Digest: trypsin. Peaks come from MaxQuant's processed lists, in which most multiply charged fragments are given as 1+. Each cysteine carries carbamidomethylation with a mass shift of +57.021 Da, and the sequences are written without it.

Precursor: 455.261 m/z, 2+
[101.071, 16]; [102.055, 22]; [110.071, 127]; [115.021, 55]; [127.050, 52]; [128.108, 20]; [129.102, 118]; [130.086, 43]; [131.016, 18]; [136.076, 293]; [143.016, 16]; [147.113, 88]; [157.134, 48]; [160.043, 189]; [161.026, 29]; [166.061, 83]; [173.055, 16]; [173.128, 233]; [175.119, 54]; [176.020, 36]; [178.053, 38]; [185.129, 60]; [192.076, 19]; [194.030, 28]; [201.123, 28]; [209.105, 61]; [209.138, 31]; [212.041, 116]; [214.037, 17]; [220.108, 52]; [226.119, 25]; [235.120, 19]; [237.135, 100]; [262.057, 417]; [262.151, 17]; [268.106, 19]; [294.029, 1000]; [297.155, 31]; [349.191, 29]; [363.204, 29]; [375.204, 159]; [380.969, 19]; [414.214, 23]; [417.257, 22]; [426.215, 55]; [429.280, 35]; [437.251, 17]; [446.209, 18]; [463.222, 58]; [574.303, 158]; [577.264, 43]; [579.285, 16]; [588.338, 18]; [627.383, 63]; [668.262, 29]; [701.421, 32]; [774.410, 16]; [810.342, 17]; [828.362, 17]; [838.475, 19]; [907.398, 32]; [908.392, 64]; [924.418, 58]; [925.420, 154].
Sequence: AHIADALAK [90%]
Calculated mass: 908.5080 Da | Matched intensity: 11% | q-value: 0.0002 | Order not fixed by the main ion series: A4-A6, L7-A8
Explained peaks: imm H (110.071), y1-18 (129.102), y1-17 (130.086), y1 (147.113), y2-17 (201.123), b2 (209.105), b6 (579.285), y6 (588.338), y7 (701.421), y8 (838.475)